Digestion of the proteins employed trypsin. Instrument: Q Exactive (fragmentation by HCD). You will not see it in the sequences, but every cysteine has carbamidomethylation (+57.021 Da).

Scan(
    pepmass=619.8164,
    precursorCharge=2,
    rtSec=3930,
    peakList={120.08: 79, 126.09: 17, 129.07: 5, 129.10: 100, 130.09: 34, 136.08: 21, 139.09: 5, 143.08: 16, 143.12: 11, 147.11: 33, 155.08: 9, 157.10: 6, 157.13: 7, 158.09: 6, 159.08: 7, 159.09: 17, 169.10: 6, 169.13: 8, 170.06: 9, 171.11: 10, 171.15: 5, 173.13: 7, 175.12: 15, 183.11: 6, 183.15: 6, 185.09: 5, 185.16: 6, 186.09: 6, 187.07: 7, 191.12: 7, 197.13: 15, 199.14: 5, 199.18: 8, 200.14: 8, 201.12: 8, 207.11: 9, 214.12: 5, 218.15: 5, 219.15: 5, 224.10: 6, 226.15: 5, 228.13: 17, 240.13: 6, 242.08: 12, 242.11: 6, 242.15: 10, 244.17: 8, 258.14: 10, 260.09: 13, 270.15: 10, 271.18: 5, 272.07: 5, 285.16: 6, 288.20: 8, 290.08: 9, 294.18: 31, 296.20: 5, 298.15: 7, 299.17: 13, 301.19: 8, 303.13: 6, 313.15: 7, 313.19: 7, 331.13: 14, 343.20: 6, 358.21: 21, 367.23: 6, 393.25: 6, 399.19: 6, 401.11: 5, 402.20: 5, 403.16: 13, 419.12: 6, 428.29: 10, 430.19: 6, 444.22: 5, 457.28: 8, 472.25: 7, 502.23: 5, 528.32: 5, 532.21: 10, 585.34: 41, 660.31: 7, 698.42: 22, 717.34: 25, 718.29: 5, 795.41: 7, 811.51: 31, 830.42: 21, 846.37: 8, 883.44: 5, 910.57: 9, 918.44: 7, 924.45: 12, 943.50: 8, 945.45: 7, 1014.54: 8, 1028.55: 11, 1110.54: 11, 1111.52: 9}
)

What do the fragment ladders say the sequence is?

A precursor at m/z 619.8164 with charge 2+ means a neutral mass of 1237.618 Da.

y series, reading in from the C-terminus, initial value water plus a proton (19.018):
y1 147.11: +128.09 = K
y2 294.18: +147.07 = F
y3 393.25: +99.07 = V
y(n) 795.41: +402.16 = an unassigned stretch
y(n) 924.45: +129.04 = E
y(n) 1110.54: +186.09 = W
Difference between MH+ and the last y ion: 128.09 = K

b series, N-terminal end first, starting from the mass of a proton (1.007):
b(n) 444.22: +443.21 = an unassigned stretch
b(n) 846.37: +402.15 = an unassigned stretch
b(n) 945.45: +99.08 = V
Delta (MH+ - H2O - last b): 275.16 = a gap that could be F + K

Combined: KWE<gap 402.15>VFK. These steps give only the mass of each gap.

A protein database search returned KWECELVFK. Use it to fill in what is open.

C[Carbamidomethyl]EL accounts for the 402.15 gap (calc. 402.157).
Whole peptide: calculated 1237.617 Da, measured 1237.618.

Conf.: 0.99
Fragment ions:
  120.08 imm F
  129.10 y1-H2O
  130.09 y1-NH3
  147.11 y1
  159.09 imm W
  294.18 y2
  298.15 b2-NH3
  393.25 y3
  401.11 int. ECE-H2O
  403.16 int. CEL
  419.12 int. ECE
  444.22 b3
  502.23 int. CELV
  532.21 int. ECEL
  795.41 y6
  846.37 b6
  924.45 y7
  945.45 b7
  1110.54 y8